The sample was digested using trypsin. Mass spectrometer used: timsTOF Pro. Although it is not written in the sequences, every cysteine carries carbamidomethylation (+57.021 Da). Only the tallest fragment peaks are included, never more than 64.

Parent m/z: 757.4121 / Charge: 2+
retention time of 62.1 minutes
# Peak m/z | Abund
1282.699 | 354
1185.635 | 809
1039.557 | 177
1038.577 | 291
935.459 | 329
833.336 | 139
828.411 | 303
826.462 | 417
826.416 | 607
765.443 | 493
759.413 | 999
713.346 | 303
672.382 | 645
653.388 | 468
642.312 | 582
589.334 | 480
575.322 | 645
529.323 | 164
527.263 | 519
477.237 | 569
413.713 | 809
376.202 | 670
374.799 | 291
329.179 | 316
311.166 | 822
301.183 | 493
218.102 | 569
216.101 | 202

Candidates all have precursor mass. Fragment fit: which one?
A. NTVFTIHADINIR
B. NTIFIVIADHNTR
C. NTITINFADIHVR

Pick B, NTIFIVIADHNTR. Count the b and y ions that match: 1 for A, 9 for B and 3 for C.

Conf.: 0.99
Identified fragments: b2+ at 216.101, a3+ at 301.183, b3-H2O+ at 311.166, b3+ at 329.179, y7++ at 413.713, y4+ at 527.263, b5+ at 589.334, y6+ at 713.346, y7+ at 826.416, y9+ at 1038.577, y10+ at 1185.635